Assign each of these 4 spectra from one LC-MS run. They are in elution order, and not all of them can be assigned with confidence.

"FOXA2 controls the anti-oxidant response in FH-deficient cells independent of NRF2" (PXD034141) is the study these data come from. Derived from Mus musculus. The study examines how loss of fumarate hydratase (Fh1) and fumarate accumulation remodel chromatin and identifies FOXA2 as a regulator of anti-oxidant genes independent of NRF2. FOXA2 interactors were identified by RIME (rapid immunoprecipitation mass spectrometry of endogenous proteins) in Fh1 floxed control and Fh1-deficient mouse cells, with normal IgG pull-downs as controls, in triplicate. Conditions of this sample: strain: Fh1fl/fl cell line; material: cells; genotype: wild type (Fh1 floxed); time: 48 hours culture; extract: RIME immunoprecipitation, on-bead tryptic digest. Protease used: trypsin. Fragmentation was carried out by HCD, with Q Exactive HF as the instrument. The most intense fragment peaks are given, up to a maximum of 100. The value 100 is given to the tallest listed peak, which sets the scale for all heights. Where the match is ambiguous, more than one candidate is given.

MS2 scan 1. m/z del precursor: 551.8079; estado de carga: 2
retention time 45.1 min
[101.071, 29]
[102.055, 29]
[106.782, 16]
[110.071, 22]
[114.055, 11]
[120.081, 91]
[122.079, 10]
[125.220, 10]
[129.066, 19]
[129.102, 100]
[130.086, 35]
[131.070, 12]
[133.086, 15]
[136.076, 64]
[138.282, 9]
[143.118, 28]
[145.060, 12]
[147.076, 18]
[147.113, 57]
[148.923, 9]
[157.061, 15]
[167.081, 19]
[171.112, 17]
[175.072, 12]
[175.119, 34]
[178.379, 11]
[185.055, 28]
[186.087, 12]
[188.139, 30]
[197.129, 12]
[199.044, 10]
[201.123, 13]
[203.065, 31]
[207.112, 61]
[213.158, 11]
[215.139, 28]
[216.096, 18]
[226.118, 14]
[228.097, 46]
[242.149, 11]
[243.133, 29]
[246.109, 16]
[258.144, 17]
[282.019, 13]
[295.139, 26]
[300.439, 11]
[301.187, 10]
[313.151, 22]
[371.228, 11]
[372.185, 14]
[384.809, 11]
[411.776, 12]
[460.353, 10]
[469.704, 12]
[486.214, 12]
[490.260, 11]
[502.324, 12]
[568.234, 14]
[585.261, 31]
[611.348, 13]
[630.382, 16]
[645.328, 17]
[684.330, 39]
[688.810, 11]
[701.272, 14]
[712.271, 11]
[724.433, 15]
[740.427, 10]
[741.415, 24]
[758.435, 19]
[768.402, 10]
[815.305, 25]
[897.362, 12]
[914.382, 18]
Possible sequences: none found

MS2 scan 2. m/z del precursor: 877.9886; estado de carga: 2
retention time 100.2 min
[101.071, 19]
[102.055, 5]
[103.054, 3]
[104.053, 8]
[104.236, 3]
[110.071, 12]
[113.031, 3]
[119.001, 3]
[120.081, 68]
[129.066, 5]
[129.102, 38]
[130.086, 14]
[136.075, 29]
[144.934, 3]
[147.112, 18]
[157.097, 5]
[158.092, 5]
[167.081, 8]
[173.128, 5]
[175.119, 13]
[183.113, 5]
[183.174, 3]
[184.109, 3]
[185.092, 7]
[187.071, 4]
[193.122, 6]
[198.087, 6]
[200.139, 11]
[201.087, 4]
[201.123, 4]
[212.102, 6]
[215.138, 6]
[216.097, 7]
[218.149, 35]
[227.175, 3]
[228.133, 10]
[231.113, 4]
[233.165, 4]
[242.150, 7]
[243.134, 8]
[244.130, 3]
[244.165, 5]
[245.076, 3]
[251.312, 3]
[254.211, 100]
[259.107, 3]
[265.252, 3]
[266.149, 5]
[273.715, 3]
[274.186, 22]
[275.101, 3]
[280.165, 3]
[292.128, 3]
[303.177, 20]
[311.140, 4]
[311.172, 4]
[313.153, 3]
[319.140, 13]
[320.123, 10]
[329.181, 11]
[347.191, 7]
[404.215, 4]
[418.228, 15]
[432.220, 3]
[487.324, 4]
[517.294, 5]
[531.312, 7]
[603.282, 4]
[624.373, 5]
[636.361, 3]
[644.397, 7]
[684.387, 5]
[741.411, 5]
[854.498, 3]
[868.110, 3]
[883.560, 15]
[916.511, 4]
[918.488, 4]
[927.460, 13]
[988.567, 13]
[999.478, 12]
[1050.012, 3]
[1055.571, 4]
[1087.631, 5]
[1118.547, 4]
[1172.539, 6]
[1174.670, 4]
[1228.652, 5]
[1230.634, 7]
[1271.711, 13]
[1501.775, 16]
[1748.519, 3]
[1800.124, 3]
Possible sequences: unidentified

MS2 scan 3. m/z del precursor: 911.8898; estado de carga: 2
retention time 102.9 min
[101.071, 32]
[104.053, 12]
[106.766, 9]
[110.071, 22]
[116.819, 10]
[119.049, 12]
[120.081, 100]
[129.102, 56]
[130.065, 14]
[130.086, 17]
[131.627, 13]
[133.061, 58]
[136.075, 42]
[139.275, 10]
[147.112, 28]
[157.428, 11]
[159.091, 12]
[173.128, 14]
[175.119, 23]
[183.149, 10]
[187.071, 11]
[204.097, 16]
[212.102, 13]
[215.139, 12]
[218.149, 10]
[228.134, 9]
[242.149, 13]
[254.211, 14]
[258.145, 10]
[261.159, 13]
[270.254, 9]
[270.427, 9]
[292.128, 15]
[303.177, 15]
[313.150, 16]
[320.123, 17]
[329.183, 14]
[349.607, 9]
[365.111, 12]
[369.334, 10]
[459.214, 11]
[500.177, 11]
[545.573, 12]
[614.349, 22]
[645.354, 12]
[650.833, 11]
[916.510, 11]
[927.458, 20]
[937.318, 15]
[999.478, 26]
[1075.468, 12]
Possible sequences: none found

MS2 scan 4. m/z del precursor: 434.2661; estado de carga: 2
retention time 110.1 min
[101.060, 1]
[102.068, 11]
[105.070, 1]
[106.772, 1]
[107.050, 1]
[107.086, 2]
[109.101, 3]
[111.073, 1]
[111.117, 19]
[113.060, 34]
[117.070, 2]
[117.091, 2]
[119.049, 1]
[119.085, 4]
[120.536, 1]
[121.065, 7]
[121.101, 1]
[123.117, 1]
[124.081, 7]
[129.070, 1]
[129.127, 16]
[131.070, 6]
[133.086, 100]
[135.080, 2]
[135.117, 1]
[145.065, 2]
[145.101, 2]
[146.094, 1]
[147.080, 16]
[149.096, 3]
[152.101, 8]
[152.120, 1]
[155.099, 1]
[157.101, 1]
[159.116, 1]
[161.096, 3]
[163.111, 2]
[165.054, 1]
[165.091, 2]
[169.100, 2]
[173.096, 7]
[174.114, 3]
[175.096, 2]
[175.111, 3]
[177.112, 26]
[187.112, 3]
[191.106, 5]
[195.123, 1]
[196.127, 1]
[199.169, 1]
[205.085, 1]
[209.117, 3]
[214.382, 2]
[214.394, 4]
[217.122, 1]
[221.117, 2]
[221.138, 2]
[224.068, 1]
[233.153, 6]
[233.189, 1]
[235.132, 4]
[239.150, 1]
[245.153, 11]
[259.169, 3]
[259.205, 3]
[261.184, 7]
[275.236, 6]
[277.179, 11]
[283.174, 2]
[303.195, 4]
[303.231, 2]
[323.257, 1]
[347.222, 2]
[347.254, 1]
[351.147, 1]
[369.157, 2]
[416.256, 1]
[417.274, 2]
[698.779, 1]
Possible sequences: not identified